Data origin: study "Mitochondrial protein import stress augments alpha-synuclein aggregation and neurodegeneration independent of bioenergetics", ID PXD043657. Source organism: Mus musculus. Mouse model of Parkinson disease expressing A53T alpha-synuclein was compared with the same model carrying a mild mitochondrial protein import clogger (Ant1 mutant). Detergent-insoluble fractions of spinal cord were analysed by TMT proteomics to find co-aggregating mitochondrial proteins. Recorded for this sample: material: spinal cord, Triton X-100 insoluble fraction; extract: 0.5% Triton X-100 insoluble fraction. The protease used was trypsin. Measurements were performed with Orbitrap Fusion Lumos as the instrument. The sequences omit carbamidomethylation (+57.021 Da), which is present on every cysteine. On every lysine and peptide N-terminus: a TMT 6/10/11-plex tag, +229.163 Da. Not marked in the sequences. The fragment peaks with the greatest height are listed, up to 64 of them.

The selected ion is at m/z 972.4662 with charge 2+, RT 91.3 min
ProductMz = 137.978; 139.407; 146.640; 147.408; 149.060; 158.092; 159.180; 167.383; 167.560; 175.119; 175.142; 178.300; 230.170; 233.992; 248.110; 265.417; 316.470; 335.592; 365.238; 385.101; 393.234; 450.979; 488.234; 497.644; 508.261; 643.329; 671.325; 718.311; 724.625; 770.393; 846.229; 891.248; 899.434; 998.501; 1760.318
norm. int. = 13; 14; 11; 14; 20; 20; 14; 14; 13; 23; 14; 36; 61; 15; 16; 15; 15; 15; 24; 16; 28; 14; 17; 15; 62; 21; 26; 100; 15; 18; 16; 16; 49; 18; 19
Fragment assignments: y7 (718.311); b2 (508.261); cleaved tag (230.170); b5 (899.434); b1 (393.234); b3 (671.325); a1 (365.238); y1 (175.119); a3 (643.329); y1-NH3 (158.092); b6 (998.501); b4 (770.393)
Top hit: YDYVEVIDGENEGGR [secure]
Modifications: only the fixed ones | Precursor mass error: +3.4 ppm | Explained intensity: 55% | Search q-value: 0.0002 | Protein's organism: Mus musculus